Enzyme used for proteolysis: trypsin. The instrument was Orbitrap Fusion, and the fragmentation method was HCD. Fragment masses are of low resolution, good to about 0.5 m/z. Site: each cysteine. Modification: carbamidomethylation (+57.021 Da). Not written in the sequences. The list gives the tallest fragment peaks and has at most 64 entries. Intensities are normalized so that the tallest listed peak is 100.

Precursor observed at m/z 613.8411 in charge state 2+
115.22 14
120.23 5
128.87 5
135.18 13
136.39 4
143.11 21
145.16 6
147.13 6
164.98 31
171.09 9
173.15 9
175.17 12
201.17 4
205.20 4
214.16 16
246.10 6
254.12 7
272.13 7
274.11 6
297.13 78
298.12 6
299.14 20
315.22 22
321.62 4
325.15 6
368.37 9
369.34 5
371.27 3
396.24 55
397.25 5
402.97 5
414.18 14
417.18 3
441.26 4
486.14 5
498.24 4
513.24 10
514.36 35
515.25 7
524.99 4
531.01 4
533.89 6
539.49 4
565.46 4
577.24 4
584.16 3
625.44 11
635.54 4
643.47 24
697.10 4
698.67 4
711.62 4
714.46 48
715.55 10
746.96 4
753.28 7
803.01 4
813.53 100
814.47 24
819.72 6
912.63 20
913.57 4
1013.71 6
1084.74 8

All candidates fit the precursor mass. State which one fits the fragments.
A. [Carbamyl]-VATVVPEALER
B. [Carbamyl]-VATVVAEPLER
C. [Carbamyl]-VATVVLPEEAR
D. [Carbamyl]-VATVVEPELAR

B - [Carbamyl]-VATVVAEPLER.

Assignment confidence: highly likely
Marked peaks: 813.53: y7, 297.13: b3-H2O, 396.24: b4-H2O, 714.46: y6, 514.36: y4, 814.47: y7 isotope, 643.47: y5, 315.22: b3, 143.11: b1, 912.63: y8, 214.16: b2, 414.18: b4, 115.22: a1, 175.17: y1, 625.44: y5-H2O, 513.24: b5, 715.55: y6 isotope, 1084.74: y10, 515.25: y4 isotope, 1013.71: y9, 913.57: y8 isotope, 417.18: y3